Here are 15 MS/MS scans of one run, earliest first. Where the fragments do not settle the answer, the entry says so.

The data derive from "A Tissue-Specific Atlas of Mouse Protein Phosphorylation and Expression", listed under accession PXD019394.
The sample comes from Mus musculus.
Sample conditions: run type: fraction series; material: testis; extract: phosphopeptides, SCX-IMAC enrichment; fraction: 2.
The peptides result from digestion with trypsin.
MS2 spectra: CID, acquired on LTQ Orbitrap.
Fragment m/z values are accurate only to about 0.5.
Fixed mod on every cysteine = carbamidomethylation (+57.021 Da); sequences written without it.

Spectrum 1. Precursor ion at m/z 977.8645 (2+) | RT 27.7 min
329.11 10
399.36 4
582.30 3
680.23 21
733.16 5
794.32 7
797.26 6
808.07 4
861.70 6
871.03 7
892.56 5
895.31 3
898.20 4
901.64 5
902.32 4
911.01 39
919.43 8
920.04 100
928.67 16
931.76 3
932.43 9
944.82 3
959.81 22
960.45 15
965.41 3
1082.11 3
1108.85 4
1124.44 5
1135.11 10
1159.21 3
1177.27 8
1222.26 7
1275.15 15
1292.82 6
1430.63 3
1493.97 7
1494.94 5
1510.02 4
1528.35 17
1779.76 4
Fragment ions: 329.11 y3 +PGR; 680.23 y6 +PSS[+79.9663]; 794.32 y7 +N; 1135.11 y10 +S[+79.9663]SS; 1222.26 y11 +S; 797.26 y15++; 733.16 b7; 582.30 y6-H3PO4; 1124.44 y11-H3PO4; 1177.27 b12-H3PO4; 1528.35 b15-H3PO4; 1275.15 b12 or y12-H2O; 928.67 precursor-H3PO4++
Peptide call: METVSNASS[+79.9663]SSNPSS[+79.9663]PGR
Probability correct: 0.30
Could also be: METVSNASSS[+79.9663]SNPSS[+79.9663]PGR (0.20); METVSNASSSS[+79.9663]NPSS[+79.9663]PGR (0.10); METVSNAS[+79.9663]SSSNPSS[+79.9663]PGR (0.10)
Localization is not certain.

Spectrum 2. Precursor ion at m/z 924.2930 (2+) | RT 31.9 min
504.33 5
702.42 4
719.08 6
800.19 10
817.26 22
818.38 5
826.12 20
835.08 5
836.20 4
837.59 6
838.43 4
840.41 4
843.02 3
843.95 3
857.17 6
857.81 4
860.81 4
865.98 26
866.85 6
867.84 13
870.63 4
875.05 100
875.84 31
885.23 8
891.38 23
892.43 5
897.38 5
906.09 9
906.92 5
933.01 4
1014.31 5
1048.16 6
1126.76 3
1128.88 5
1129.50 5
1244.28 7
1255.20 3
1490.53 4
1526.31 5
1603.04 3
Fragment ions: 504.33 y4; 800.19 y6 +S[+79.9663]E; 1014.31 y8 +VD; 1129.50 y9 +D; 1244.28 y10 +D; 1526.31 y12 +S[+79.9663]D; 719.08 b6; 933.01 b8 +DV; 1048.16 b9 +D; 702.42 y6-H3PO4; 817.26 y7-H3PO4; 897.38 y7-H2O; 835.08 b8-H3PO4; 1490.53 b13-H3PO4; 875.05 precursor-H3PO4++; 818.38 y7-H3PO4 13C; 836.20 b8-H3PO4 13C
Peptide call: SSM[+15.9949]S[+79.9663]DDDVDS[+79.9663]EDELK
Probability correct: 0.55
Could also be: SS[+79.9663]M[+15.9949]SDDDVDS[+79.9663]EDELK (0.25); S[+79.9663]SM[+15.9949]SDDDVDS[+79.9663]EDELK (0.20)
Localization is not certain.
Protein match: Nucleolar protein 8 (Nol8, Q3UHX0)

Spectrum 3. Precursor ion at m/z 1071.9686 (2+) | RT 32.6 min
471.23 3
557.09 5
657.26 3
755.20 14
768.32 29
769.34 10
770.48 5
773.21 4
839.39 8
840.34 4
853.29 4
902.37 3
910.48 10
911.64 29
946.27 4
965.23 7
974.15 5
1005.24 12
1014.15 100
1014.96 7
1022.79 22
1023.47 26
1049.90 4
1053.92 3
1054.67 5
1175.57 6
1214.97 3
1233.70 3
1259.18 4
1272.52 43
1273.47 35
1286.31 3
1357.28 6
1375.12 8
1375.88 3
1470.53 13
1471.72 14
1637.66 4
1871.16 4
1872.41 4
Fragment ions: 471.23 y4; 768.32 y7 +PAE; 839.39 y8 +A; 910.48 y9 +A; 1175.57 y12 +PPA; 1272.52 y13 +P; 1470.53 y15 +PT; 1637.66 y16 +S[+79.9663]; 911.64 y18++ +PS; 902.37 y18-H2O++; 773.21 b8-H3PO4; 853.29 b8-H2O; 1286.31 b13-H2O; 1357.28 b14-H2O; 1023.47 precursor-H3PO4++; 769.34 y7 13C; 840.34 y8 13C; 1273.47 y13 13C; 1471.72 y15 13C
Peptide call: GPS[+79.9663]PSS[+79.9663]PTPPPAAAPAEQAPR
Probability correct: 0.60
Could also be: GPSPS[+79.9663]S[+79.9663]PTPPPAAAPAEQAPR (0.15); GPS[+79.9663]PSSPT[+79.9663]PPPAAAPAEQAPR (0.10); GPS[+79.9663]PS[+79.9663]SPTPPPAAAPAEQAPR (0.10)
Localization is not certain.
Protein match: Glucocorticoid-induced transcript 1 protein (Glcci1, Q8K3I9)

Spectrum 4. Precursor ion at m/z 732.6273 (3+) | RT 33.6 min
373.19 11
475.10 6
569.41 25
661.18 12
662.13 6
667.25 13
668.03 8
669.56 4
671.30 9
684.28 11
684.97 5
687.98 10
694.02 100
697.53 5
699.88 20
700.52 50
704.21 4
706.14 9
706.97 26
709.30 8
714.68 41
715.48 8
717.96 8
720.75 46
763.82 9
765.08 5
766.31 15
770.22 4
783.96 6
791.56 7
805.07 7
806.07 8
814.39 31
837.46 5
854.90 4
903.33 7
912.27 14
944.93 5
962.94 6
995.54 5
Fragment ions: 373.19 y3 +TPR; 569.41 y5 +PV; 704.21 b6; 671.30 b11++; 706.97 b12++ +A; 763.82 b14++ +GG; 814.39 b15++ +T; 837.46 y9-H2O; 714.68 b14-H3PO4++; 903.33 b17-H2O++; 912.27 b17++ or y17-H2O++
Peptide call: TS[+79.9663]STCSNES[+79.9663]LNAGGTPVTPR
Probability correct: 0.10
Could also be: TSS[+79.9663]TCSNES[+79.9663]LNAGGTPVTPR (0.10); T[+79.9663]SSTCSNES[+79.9663]LNAGGTPVTPR (0.10); TSSTCS[+79.9663]NES[+79.9663]LNAGGTPVTPR (0.05)
Localization is not certain.

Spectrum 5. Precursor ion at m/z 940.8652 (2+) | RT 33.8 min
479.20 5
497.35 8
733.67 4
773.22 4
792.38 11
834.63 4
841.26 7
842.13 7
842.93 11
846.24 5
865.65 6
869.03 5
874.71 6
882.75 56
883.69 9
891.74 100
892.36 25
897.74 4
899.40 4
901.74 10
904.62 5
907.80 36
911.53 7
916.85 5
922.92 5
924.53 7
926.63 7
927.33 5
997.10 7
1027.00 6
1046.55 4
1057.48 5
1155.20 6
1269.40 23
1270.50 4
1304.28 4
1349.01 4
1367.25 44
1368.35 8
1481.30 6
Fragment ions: 773.22 y6; 997.10 y8 +GS[+79.9663]; 1155.20 y10 +AS; 1367.25 y12 +PD; 1481.30 y13 +N; 841.26 y15++ +SL; 842.13 y7-H3PO4; 1269.40 y12-H3PO4; 792.38 y15-H3PO4++; 497.35 b5-NH3; 891.74 precursor-H3PO4++; 1270.50 y12-H3PO4 13C; 1368.35 y12 13C
Peptide call: AQSLNPDASGS[+79.9663]SCS[+79.9663]LAR
Probability correct: 0.30
Could also be: AQSLNPDASGS[+79.9663]S[+79.9663]CSLAR (0.20); AQSLNPDASGSS[+79.9663]CS[+79.9663]LAR (0.15); AQSLNPDAS[+79.9663]GSSCS[+79.9663]LAR (0.15)
Localization is not certain.
Protein match: Voltage-gated inwardly rectifying potassium channel KCNH2 (Kcnh2, O35219)

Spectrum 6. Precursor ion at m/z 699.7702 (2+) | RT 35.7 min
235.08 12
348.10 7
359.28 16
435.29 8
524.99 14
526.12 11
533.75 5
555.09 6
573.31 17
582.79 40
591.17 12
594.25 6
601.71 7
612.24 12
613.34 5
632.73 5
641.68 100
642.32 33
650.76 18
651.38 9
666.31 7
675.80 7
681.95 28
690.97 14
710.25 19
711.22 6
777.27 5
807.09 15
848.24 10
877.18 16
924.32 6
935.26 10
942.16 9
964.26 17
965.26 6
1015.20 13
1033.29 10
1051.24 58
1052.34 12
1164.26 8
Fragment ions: 359.28 y3 +PSR; 526.12 y4 +S[+79.9663]; 710.25 y6 +PS; 877.18 y7 +S[+79.9663]; 964.26 y8 +S; 1051.24 y9 +S; 1164.26 y10 +I; 582.79 y10++; 235.08 b2 +SF; 348.10 b3 +I; 435.29 b4 +S; 612.24 y6-H3PO4; 1033.29 y9-H2O; 533.75 y10-H3PO4++; 591.17 b6-H3PO4; 650.76 precursor-H3PO4++; 690.97 precursor-H2O++; 613.34 y6-H3PO4 13C; 711.22 y6 13C; 965.26 y8 13C; 1052.34 y9 13C
Peptide call: SFISSS[+79.9663]PSS[+79.9663]PSR
Probability correct: 0.75
Could also be: SFISSS[+79.9663]PS[+79.9663]SPSR (0.20)
Localization is not certain.
Protein match: Sorbin and SH3 domain-containing protein 2 (Sorbs2, Q3UTJ2)

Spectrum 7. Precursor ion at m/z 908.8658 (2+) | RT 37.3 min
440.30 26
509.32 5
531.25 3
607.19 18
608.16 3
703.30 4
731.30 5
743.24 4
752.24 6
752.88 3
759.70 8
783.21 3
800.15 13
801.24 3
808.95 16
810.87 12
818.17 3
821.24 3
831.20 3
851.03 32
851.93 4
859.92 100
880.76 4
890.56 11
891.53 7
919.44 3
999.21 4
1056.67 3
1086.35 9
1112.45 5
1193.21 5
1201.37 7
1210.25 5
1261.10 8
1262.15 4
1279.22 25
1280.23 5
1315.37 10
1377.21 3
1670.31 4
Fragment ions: 440.30 y4; 607.19 y5 +S[+79.9663]; 919.44 y8 +PSQ; 1086.35 y9 +S[+79.9663]; 1201.37 y10 +D; 1315.37 y11 +N; 752.24 y13++ +GM; 808.95 y14++ +L; 731.30 b7; 1210.25 b11; 1377.21 b12 +S[+79.9663]; 509.32 y5-H3PO4; 821.24 y8-H3PO4; 743.24 y13-H2O++; 759.70 y14-H3PO4++; 800.15 b8-H3PO4; 1112.45 b11-H3PO4; 1193.21 b11-NH3; 1279.22 b12-H3PO4; 859.92 precursor-H3PO4++; 608.16 y5 13C; 801.24 b8-H3PO4 13C; 1280.23 b12-H3PO4 13C
Peptide call: AELGMNDS[+79.9663]PSQS[+79.9663]PPVK
Probability correct: 0.65
Could also be: AELGMNDSPS[+79.9663]QS[+79.9663]PPVK (0.35)
Localization is not certain.

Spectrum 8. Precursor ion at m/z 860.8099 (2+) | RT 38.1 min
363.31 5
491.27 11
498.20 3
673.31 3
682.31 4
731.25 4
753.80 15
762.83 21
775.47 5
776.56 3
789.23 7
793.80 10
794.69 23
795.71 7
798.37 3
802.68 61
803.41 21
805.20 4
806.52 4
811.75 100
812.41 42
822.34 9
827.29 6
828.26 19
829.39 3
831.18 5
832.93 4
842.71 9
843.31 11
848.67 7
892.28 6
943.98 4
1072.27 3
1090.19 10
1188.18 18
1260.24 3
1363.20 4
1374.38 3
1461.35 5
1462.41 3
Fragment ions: 363.31 y3 +MGR; 491.27 y4 +Q; 805.20 y6 +S[+79.9663]F; 892.28 y7 +S; 1188.18 y9 +S[+79.9663]E; 1374.38 y11 +SV; 1090.19 y9-H3PO4; 731.25 b7-H3PO4; 1260.24 b11-H3PO4; 811.75 precursor-H3PO4++
Peptide call: MQSSVS[+79.9663]ESS[+79.9663]FQMGR
Probability correct: 0.65
Could also be: MQSSVS[+79.9663]ES[+79.9663]SFQMGR (0.15); MQSS[+79.9663]VSESS[+79.9663]FQMGR (0.10)
Localization is not certain.
Protein match: Synaptopodin-2 (Synpo2, Q91YE8)

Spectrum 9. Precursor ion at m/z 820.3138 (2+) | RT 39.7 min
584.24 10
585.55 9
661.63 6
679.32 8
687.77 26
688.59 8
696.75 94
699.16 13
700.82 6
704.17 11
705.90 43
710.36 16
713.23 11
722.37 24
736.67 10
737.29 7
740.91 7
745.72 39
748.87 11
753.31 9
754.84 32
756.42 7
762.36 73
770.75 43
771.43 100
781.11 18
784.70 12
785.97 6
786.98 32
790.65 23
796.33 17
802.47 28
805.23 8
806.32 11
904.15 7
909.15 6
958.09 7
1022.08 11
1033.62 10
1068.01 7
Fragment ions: 584.24 b5; 699.16 b6 +D; 756.42 y7-H3PO4; 705.90 b13-H3PO4++; 754.84 b13++ or y13-H2O++; 771.43 precursor-H3PO4++
Peptide call: LRNSLDSS[+79.9663]DSDS[+79.9663]AL
Probability correct: 0.20
Could also be: LRNSLDS[+79.9663]SDSDS[+79.9663]AL (0.20); LRNSLDSS[+79.9663]DS[+79.9663]DSAL (0.10); LRNSLDS[+79.9663]SDS[+79.9663]DSAL (0.10)
Localization is not certain.

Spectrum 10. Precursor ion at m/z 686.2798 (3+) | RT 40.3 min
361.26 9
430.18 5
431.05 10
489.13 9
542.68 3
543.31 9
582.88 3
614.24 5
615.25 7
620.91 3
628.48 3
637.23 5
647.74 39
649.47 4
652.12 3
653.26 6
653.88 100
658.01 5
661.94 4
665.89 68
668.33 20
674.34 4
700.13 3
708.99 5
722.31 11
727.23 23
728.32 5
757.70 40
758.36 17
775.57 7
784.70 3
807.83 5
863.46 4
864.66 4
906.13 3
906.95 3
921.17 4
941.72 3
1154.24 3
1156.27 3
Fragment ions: 361.26 y3 +GER; 489.13 y4 +Q; 652.12 y5 +Y; 665.89 y10++; 722.31 y11++ +L; 757.70 y12++ +A; 543.31 b5; 614.24 b6 +A; 727.23 b7 +L; 784.70 b13++; 941.72 b16++ +QGE; 708.99 y12-H3PO4++; 653.88 precursor-H3PO4+++; 728.32 b7 13C
Peptide call: SQIDVALS[+79.9663]QDS[+79.9663]TYQGER
Probability correct: 0.55
Could also be: SQIDVALS[+79.9663]QDST[+79.9663]YQGER (0.25); SQIDVALSQDS[+79.9663]T[+79.9663]YQGER (0.10)
Localization is not certain.
Protein match: Regulator of nonsense transcripts 1 (Upf1, Q9EPU0)

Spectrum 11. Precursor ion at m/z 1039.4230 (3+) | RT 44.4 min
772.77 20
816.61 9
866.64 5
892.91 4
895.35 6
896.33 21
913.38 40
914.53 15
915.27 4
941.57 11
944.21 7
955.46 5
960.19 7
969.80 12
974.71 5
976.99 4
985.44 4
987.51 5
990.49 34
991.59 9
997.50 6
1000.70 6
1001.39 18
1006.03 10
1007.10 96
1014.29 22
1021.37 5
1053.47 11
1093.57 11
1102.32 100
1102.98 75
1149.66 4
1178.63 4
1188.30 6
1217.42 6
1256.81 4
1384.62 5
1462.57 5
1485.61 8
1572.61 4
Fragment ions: 772.77 y14++; 816.61 y15++ +S; 866.64 y16++ +T; 1102.32 y21++; 913.38 b9; 1014.29 b10 +T; 1384.62 b14; 1485.61 b15 +T; 1572.61 b16 +S; 990.49 b19++ +PT[+79.9663]E; 1053.47 y21-H3PO4++; 895.35 b9-H2O; 896.33 b9-NH3; 997.50 b10-NH3; 941.57 b19-H3PO4++; 969.80 b20-H3PO4++; 1093.57 y21-H2O++ or b11-H2O; 1007.10 precursor-H3PO4+++; 914.53 b9 13C
Peptide call: ANGGWQEAVTPSSVTSPT[+79.9663]EGPGSVHSDTS[+79.9663]N
Probability correct: 0.10
Could also be: ANGGWQEAVTPSSVTSPT[+79.9663]EGPGSVHS[+79.9663]DTSN (0.05); ANGGWQEAVTPSSVTSPT[+79.9663]EGPGS[+79.9663]VHSDTSN (0.05); ANGGWQEAVTPSSVTS[+79.9663]PTEGPGSVHSDTS[+79.9663]N (0.05)
Localization is not certain.

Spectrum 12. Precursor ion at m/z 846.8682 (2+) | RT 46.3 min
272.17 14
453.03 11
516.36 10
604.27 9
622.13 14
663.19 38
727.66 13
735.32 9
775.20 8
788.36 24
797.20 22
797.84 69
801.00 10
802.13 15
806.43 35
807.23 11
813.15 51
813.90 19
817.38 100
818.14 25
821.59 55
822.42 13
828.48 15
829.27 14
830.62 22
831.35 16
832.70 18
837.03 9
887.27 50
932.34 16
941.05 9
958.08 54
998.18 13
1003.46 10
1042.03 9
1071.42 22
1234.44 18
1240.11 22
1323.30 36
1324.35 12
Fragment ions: 272.17 y2 +PR; 453.03 y3 +T[+79.9663]; 663.19 y5 +PL; 887.27 y7 +GS[+79.9663]; 958.08 y8 +A; 1071.42 y9 +I; 1234.44 y10 +Y; 622.13 b5; 735.32 b6 +I; 806.43 b7 +A; 813.15 y6-NH3; 604.27 b5-H2O; 788.36 b7-H2O; 932.34 b9-H3PO4; 797.84 precursor-H3PO4++
Peptide call: TDEIYIAGS[+79.9663]PLT[+79.9663]PR
Probability correct: 0.99
Formula: C68H111N17O29P2
Bonds covered: 7 of 13
Protein match: Retinoblastoma-like protein 2 (Rbl2, Q64700)
Residues whose order the peaks leave open: T1-I4, G8-S9, P10-L11, P13-R14

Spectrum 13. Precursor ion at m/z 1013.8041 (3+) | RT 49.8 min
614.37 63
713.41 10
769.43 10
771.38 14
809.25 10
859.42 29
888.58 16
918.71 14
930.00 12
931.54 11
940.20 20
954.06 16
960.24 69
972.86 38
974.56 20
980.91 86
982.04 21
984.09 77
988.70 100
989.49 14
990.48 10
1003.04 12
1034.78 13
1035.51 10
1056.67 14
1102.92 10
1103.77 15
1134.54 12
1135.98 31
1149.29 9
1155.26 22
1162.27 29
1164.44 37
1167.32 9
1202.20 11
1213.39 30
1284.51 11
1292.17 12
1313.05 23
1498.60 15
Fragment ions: 614.37 y6; 713.41 y7 +V; 771.38 y14++; 918.71 y16++ +S[+79.9663]Q; 1003.04 y18++ +PA; 1167.32 y22++; 1284.51 y24++ +FS; 1035.51 b11; 1498.60 b15; 1213.39 b23++; 954.06 y18-H3PO4++; 1162.27 y23-H3PO4++; 1202.20 y23-H2O++; 1155.26 b22-H2O++; 1292.17 b26-H3PO4++; 1164.44 b22++ or b23-H3PO4++; 980.91 precursor-H3PO4+++
Peptide call: GLTTVFSGSGQPAS[+79.9663]QPES[+79.9663]PQPLVSPAPSR
Probability correct: 0.85
Formula: C125H201N35O49P2
Bonds covered: 7 of 28
Residues whose order the peaks leave open: G1-V5, F6-S7, G8-Q11, P12-A13, S14-Q15, P16-L22, S24-R29

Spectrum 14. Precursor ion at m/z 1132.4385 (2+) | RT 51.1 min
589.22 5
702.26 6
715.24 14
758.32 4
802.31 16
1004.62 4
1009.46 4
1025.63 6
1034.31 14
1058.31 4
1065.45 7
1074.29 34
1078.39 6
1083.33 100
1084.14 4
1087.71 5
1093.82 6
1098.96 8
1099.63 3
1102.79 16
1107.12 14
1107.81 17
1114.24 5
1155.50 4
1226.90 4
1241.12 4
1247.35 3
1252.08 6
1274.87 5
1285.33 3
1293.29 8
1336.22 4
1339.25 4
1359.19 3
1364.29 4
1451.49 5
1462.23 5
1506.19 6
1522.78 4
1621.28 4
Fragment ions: 715.24 y5; 802.31 y6 +S; 1339.25 y11; 1506.19 y12 +S[+79.9663]; 1621.28 y13 +D; 758.32 b7; 1462.23 b13; 1364.29 b13-H3PO4; 1451.49 b14-H3PO4; 1083.33 precursor-H3PO4++
Peptide call: ASWGLQDS[+79.9663]PGS[+79.9663]TDSPWQER
Probability correct: 0.60
Could also be: ASWGLQDS[+79.9663]PGST[+79.9663]DSPWQER (0.15); ASWGLQDS[+79.9663]PGSTDS[+79.9663]PWQER (0.10)
Localization is not certain.
Protein match: Inner centromere protein (Incenp, Q9WU62)

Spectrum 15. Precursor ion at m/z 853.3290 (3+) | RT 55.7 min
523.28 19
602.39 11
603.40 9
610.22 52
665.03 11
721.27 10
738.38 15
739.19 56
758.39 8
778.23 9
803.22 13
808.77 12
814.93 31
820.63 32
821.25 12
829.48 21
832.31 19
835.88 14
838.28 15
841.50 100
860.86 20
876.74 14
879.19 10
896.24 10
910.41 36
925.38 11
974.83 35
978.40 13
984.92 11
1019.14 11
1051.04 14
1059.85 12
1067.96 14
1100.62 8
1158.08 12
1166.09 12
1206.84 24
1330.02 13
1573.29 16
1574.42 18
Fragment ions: 523.28 y4; 610.22 y5 +S; 739.19 y6 +E; 838.28 y7 +V; 602.39 b5; 665.03 b10++; 1573.29 b12 +ED; 860.86 b13++ +F; 910.41 b14++ +V; 974.83 b15++ +E; 1206.84 b19++; 738.38 b12-H3PO4++; 778.23 b12-H2O++; 1059.85 b17-H2O++; 1166.09 y18++ or b9; 820.63 precursor-H3PO4+++; 1574.42 b12 13C
Peptide call: VQLNFS[+79.9663]DS[+79.9663]DYEDFVESTQM[+15.9949]K
Probability correct: 0.60
Could also be: VQLNFS[+79.9663]DSDY[+79.9663]EDFVESTQM[+15.9949]K (0.20); VQLNFSDS[+79.9663]DY[+79.9663]EDFVESTQM[+15.9949]K (0.10)
Localization is not certain.
Protein match: Predicted gene, 61610 (Gm61610, A0ABA7IXF1)